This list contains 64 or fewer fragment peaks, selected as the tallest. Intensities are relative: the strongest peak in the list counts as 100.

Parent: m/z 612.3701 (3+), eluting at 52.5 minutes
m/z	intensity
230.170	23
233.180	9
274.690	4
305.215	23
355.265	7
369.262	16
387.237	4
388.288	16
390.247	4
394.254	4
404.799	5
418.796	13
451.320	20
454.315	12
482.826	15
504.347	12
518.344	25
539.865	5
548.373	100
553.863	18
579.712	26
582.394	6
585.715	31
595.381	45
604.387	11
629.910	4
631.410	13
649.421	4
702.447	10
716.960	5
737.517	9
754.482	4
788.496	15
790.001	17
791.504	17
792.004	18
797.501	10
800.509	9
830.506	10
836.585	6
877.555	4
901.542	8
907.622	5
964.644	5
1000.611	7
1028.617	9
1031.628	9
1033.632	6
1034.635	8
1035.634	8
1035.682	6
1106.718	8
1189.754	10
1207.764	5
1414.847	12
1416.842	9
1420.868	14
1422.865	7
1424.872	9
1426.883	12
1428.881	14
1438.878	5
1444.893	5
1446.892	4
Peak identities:
| m/z | ion |
|---|---|
| 451.320 | y1 |
| 548.373 | y2 |
| 274.690 | y2^2 |
| 737.517 | b1 |
| 369.262 | b1^2 |
| 836.585 | b2 |
| 418.796 | b2^2 |
| 907.622 | b3 |
| 454.315 | b3^2 |
| 964.644 | b4 |
| 482.826 | b4^2 |
| 1035.682 | b5 |
| 518.344 | b5^2 |
| 1106.718 | b6 |
| 553.863 | b6^2 |
| 631.410 | y3-H3PO4 |
| 702.447 | y4-H3PO4 |
| 830.506 | y6-H3PO4 |
| 901.542 | y7-H3PO4 |
| 1000.611 | y8-H3PO4 |
| 1189.754 | b7-H3PO4 |
| 595.381 | b7-H3PO4^2 |
| 579.712 | p-H3PO4^3 |
| 305.215 | whole tag |
Peptide: (tmtpro)-K(tmtpro)VAGAAT(ph)PK(tmtpro)
P(correct): 0.99
Other candidates: none in contention
Modifications: a TMTpro tag on the N-terminus, a TMTpro tag on K1, phosphorylation on T7 and a TMTpro tag on K9
Chemical formula: C61[13C]21H143N14[15N]6O23P
Calculated mass: 1834.0899 Da
Bonds covered: 8 of 8
Protein match: Histone H1.3 (H1-3, P16402)
Measured neutral mass: 1834.088 Da
Order not shown by the fragments: none

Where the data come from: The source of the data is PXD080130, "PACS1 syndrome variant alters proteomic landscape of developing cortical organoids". Sample species: Homo sapiens. Conditions of this sample: material: cortical organoids. Peptides were generated by digestion with trypsin. Run on Orbitrap Fusion Lumos, fragmented with HCD.